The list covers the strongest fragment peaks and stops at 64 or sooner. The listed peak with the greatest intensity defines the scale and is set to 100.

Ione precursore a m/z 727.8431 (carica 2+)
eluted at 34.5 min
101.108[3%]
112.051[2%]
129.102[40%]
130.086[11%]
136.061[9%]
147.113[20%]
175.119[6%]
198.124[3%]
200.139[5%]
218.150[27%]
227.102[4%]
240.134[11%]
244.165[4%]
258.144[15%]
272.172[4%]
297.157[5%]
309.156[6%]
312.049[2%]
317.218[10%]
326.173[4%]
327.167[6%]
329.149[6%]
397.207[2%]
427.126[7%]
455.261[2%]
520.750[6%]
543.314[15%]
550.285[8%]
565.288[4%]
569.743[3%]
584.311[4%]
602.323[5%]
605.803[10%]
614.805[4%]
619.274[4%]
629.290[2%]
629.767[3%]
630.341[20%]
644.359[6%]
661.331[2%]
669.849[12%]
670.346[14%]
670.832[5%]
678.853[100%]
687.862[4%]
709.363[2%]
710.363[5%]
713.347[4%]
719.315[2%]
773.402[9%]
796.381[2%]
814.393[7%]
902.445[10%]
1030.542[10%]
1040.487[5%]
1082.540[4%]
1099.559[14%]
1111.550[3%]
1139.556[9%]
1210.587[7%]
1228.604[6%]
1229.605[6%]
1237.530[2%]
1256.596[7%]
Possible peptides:
1. KES(+79.97)KEETPEVAK | secure
Theoretical neutral mass: 1453.6702 Da
Precursor error: +1.0 ppm
Matched intensity: 72%
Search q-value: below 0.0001
Observed mass: 1453.672 Da
Labelled peaks: 147.113 y1 | 218.150 y2 | 317.218 y3 | 543.314 y5 | 644.359 y6 | 773.402 y7 | 902.445 y8 | 1030.542 y9 | 258.144 b2 | 1237.530 b10 | 619.274 b10^2 | 129.102 y1-H2O | 130.086 y1-NH3 | 200.139 y2-H2O | 1099.559 y10-H3PO4 | 550.285 y10-H3PO4^2 | 1228.604 y11-H3PO4 | 614.805 y11-H3PO4^2 | 240.134 b2-H2O | 327.167 b3-H3PO4 | 455.261 b4-H3PO4 | 713.347 b6-H3PO4 | 814.393 b7-H3PO4 | 1040.487 b9-H3PO4 | 520.750 b9-H3PO4^2 | 1139.556 b10-H3PO4 | 1210.587 b11-H3PO4 | 605.803 b11-H3PO4^2 | 101.108 a1 | 678.853 parent-H3PO4^2 | 227.102 int. PE | 326.173 int. PEV | 397.207 int. PEVA | 1229.605 y11-H3PO4 isotope

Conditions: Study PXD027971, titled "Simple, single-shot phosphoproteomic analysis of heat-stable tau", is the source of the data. Species listed for the study: Macaca mulatta and Rattus norvegicus. Sample details: material: dorsolateral prefrontal cortex; time: 25.3 years of age; age group: aged; extract: heat-stable fraction, TiO2 phosphopeptide enrichment. The proteins were cleaved with trypsin. Instrument: Q Exactive.